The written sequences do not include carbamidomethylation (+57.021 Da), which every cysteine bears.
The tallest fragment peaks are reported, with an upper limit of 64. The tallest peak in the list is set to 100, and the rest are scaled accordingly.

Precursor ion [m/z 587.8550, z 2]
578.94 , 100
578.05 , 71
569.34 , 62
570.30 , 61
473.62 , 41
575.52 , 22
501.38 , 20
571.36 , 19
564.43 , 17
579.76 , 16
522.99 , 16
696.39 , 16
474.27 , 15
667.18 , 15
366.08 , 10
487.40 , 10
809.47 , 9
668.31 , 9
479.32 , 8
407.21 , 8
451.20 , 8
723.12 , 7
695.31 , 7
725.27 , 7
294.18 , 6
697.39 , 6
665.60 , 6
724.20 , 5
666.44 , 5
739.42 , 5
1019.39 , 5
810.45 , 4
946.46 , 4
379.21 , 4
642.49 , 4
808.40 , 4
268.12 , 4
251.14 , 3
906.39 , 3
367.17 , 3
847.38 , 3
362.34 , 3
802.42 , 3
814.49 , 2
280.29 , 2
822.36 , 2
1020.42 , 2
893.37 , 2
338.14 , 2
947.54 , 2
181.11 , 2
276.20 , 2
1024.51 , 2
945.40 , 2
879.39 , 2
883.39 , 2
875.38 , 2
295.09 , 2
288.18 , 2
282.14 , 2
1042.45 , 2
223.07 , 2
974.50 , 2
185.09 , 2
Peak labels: 564.43 [y6] | 696.39 [y7 +K[Label:2H(4)]] | 809.47 [y8 +I] | 946.46 [y9 +H] | 473.62 [y9²⁺] | 366.08 [b3 +VEH] | 479.32 [b4 +I] | 1024.51 [b10] | 338.14 [a3] | 578.94 [parent-H2O²⁺] | 367.17 [b3 M+1] | 697.39 [y7 M+1] | 947.54 [y9 M+1]
Candidates, best first:
1. VEHIK[Label:2H(4)]LGGGEK[Label:2H(4)], firm, 99%
Modifications: a SILAC label on K5 and a SILAC label on K11
Molecular formula: C51H79[2H]8N15O16
Precursor error: -0.2 ppm
From protein: Methylcrotonoyl-CoA carboxylase beta chain, mitochondrial (MCCC2, Q9HCC0)
Protein's organism: Homo sapiens
Order not shown by the fragments: V1-E2, L6-E10

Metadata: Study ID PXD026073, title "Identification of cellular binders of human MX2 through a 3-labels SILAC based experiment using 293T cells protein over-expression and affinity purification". Sample origin: Homo sapiens. Conditions of this sample: strain: 293T; material: cell lysate; extract: streptavidin affinity purification. Digest: trypsin. Data were collected on LTQ Orbitrap Velos. Fragment masses are of low resolution, good to about 0.5 m/z.